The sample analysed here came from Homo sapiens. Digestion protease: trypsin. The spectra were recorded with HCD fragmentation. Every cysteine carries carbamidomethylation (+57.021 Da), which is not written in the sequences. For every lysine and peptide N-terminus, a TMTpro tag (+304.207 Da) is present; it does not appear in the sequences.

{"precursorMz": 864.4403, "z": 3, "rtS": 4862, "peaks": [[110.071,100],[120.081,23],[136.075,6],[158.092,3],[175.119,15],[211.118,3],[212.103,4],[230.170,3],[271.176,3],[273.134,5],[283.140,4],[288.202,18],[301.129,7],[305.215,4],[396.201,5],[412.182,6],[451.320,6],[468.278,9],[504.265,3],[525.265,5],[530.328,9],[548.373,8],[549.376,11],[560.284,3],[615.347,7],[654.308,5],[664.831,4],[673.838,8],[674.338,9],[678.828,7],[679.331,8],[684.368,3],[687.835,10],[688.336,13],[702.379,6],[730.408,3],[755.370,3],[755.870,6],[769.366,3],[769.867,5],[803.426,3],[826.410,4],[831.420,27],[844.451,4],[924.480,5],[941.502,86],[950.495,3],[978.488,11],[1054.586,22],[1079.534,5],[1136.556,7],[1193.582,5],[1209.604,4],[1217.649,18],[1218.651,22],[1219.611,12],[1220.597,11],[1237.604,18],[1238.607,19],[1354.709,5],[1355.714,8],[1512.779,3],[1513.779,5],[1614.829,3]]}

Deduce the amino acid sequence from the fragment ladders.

With m/z 864.4403 and charge 3+, the precursor has a neutral mass of 2590.299 Da.

The y series is read from the C-terminus and starts from water plus a proton (19.018):
y1 175.119: +156.101 = R
y2 288.202: +113.083 = L/I
y4 530.328: +242.126 = possibly E + L/I
y6 730.408: +200.080 = possibly A + E
y7 844.451: +114.043 = N
y8 941.502: +97.051 = P
y9 1054.586: +113.084 = L/I
y10 1217.649: +163.063 = Y
y11 1354.709: +137.060 = H
y13 1512.779: +158.070 = possibly A + S, or G + T
Subtracting the last y ion from MH+: 1078.53 = a gap of unknown composition

b series, reading in from the N-terminus, initial value a proton (1.007):
b1 468.278: +467.271 = Y with the terminal +304.21
b2 615.347: +147.069 = F
b3 702.379: +87.032 = S
b4 831.420: +129.041 = E
b5 978.488: +147.068 = F
b6 1079.534: +101.046 = T
b7 1136.556: +57.022 = G
b8 1237.604: +101.048 = T

What the steps support is YFSEFTGTHYLPN<gap 200.080><gap 242.126>LR; they leave the rest open. Mass does not tell L from I, so L stands for either.

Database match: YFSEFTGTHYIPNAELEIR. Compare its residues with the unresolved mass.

AE weighs 200.080, for the gap of 200.080.
LE weighs 242.127, for the gap of 242.126.
The whole peptide comes to 2590.303 Da, against 2590.299 measured.

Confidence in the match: confident, 99%
Interpreted peaks: imm H (110.071); imm F (120.081); imm Y (136.075); y1-NH3 (158.092); y1 (175.119); internal PN (212.103); y2-NH3 (271.176); internal HY-CO (273.134); internal PNA (283.140); y2 (288.202); internal HY (301.129); whole tag (305.215); internal PNAE (412.182); b1 (468.278); internal PNAEL (525.265); y4 (530.328); b2 (615.347); internal PNAELE (654.308); b9-H2O^2 (678.828); b9-H2O^2 iso1 (679.331); b3-H2O (684.368); b9^2 (687.835); b9^2 iso1 (688.336); b3 (702.379); y6 (730.408); b10^2 (769.366); b10^2 iso1 (769.867); a4 (803.426); b4 (831.420); y7 (844.451); y8-NH3 (924.480); y8 (941.502); a5 (950.495); b5 (978.488); y9 (1054.586); b6 (1079.534); b7 (1136.556); a8 (1209.604); y10 (1217.649); y10 iso1 (1218.651); b8 (1237.604); b8 iso1 (1238.607); y11 (1354.709); y11 iso1 (1355.714); y13 (1512.779); y13 iso1 (1513.779)